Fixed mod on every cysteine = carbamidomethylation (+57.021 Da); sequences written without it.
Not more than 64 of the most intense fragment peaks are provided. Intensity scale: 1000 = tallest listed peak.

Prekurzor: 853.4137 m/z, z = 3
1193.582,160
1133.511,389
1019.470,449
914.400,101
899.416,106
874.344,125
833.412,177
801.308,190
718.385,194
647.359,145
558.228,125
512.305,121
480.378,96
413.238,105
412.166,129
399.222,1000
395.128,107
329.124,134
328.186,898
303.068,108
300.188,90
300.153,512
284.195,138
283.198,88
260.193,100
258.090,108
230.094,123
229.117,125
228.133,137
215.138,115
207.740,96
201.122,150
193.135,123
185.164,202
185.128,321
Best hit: VDIALPCATQNELNGEDACNLIK (prob. 90%)
Modifications: only the fixed ones | Calculated monoisotopic mass: 2557.2152 Da | Error: +1.6 ppm | Intensity explained: 74% | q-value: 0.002 | Observed mass: 2557.219 Da | Stretches of unproven order: V1-I3, P6-L13, G15-E16, C19-L21, I22-K23
Fragment assignments:
260.19 → y2
647.36 → y5
718.39 → y6
833.41 → y7
1019.47 → y9
1133.51 → y10
328.19 → b3
399.22 → b4
512.31 → b5
300.19 → a3
185.13 → internal IA
201.12 → internal DI-CO
228.13 → internal LN
229.12 → internal DI
230.09 → internal PC-CO
258.09 → internal PC
300.15 → internal DIA
329.12 → internal PCA
413.24 → internal DIAL
558.23 → internal PCATQ

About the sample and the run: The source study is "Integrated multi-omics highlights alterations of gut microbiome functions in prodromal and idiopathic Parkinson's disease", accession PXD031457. The sample: organism: human gut metagenome; material: feces. Digest: trypsin. Run on Q Exactive HF.